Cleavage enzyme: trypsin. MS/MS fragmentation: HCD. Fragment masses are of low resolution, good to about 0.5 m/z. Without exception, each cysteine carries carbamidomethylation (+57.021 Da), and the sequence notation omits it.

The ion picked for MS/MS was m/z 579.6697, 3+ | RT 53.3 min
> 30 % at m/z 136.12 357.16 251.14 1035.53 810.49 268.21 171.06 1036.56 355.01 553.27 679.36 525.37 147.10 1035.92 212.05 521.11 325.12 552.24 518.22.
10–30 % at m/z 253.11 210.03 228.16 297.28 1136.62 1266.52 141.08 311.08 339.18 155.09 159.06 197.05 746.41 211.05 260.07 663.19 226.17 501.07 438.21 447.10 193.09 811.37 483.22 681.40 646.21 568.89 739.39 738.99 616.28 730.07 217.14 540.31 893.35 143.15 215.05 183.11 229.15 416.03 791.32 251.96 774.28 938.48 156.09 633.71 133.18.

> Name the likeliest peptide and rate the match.
YPGGLLTPQEKPVPLK (99%)

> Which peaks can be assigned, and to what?
136.12 is imm Y; 357.16 is y3; 1035.53 is y9; 810.49 is y7; 553.27 is y5; 525.37 is y15 3+; 147.10 is y1; 518.22 is y9 2+; 1136.62 is y10; 339.18 is y3-H2O; 260.07 is y2; 438.21 is y4-H2O; 811.37 is y7 M+1; 681.40 is y6; 568.89 is y10 2+; 738.99 is y14 2+; 616.28 is y11-H2O 2+; 938.48 is y8